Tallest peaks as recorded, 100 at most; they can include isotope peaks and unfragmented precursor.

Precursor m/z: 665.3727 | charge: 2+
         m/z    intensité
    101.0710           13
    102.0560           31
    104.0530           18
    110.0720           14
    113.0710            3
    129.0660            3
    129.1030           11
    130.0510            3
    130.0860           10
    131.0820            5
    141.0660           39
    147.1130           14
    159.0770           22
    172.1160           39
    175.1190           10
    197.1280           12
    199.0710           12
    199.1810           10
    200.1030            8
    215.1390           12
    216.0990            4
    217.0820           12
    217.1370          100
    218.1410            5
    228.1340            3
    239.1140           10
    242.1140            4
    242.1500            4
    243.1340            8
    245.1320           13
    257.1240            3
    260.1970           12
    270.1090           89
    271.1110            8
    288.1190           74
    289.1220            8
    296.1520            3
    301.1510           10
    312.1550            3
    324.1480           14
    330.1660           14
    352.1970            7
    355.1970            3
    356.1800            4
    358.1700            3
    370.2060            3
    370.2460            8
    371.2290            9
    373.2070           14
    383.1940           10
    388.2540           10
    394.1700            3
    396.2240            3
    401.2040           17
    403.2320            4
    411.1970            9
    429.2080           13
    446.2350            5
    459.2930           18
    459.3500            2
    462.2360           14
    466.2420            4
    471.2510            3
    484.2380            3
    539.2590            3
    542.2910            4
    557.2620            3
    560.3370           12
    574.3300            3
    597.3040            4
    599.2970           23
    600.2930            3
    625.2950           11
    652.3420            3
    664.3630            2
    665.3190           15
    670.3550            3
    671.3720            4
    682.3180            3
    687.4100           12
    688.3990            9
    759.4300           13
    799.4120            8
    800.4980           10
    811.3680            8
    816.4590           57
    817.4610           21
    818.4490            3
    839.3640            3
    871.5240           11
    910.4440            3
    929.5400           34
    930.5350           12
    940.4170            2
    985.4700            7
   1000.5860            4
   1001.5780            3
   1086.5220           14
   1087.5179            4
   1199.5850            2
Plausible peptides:
1. ASEIIGAQTAQLK | secure
PTMs: none; Elemental formula: C57H100N16O20; Matched intensity: 58%; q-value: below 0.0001; Protein: Reticulon-like protein (NCU06361, V5ING7); Location: 232-244
Ion assignments: b3-H2O = 270.1090; b3 = 288.1190; y8 = 816.4590; b2-H2O = 141.0660; y9 = 929.5400; immonium E = 102.0560; b2 = 159.0770; y8 isotope = 817.4610; y4 = 459.2930; b4 = 401.2040; y1 = 147.1130; int(SEI) = 330.1660; a4 = 373.2070; immonium Q = 101.0710; int(QTAQ) = 429.2080; y7 = 759.4300; int(SE) = 217.0820; y9 isotope = 930.5350; y2 = 260.1970; int(EI-CO) = 215.1390; int(SE-H2O) = 199.0710; y5 = 560.3370; y1-H2O = 129.1030; y3 = 388.2540; int(AQT) = 301.1510; b4-H2O = 383.1940; y1-NH3 = 130.0860; y6 = 688.3990; y3-NH3 = 371.2290; int(EI) = 243.1340; b3-H2O isotope = 271.1110; b3 isotope = 289.1220; int(AQ) = 200.1030; y3-H2O = 370.2460; a2 = 131.0820; y6-NH3 = 671.3720; int(QL) = 242.1500; int(SEI-H2O) = 312.1550; int(GAQT) = 358.1700; int(IGAQ) = 370.2060; int(GAQ) = 257.1240; int(GA) = 129.0660

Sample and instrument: Sample species: Neurospora crassa. Sample details: strain: FGSC 2489; genotype: wild type; medium: Vogel's salts, pre-grown on 2% sucrose; treatment: D-galacturonic acid + L-rhamnose; dose: 1 mM each; time: 2 minute. Cleaved with trypsin. Run on Q Exactive.